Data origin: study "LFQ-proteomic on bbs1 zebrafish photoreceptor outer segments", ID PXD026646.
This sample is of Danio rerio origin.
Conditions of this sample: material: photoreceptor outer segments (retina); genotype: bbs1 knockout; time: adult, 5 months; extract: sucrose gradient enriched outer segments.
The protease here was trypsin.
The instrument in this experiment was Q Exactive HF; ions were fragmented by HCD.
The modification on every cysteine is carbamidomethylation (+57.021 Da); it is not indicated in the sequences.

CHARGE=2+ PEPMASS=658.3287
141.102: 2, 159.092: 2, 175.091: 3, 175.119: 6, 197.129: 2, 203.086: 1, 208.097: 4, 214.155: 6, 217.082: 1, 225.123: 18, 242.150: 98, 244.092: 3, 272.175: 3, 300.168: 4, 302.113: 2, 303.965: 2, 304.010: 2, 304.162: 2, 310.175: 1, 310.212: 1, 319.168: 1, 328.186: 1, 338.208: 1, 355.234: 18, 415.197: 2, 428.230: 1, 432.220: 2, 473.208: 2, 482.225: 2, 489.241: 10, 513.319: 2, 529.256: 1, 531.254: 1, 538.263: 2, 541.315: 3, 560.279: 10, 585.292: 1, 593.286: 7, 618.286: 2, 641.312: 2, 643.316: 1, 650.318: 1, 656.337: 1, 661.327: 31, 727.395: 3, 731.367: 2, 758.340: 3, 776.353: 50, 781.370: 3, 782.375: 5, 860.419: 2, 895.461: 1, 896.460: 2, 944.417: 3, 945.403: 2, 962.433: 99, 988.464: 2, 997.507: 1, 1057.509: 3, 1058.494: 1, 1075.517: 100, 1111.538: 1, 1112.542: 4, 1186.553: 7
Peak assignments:
* 175.119 = y1
* 319.168 = y3
* 531.254 = y5
* 618.286 = y6
* 731.367 = y7
* 860.419 = y8
* 988.464 = y9
* 328.186 = b3
* 585.292 = b5
* 593.286 = y11-NH3²⁺
* 310.175 = b3-H2O
Peptide: [+42.0106]-ATIQELSPDSGR
Confidence: high
PTMs: acetylation on the N-terminus
Share of listed intensity explained: 5%
From protein: Mitochondrial import receptor subunit TOM22 homolog (tomm22, Q6IQJ1)
Organism: Danio rerio
Measured neutral mass: 1314.643 Da
Residues the ladder does not order: A1-I3, P8-D9, S10-G11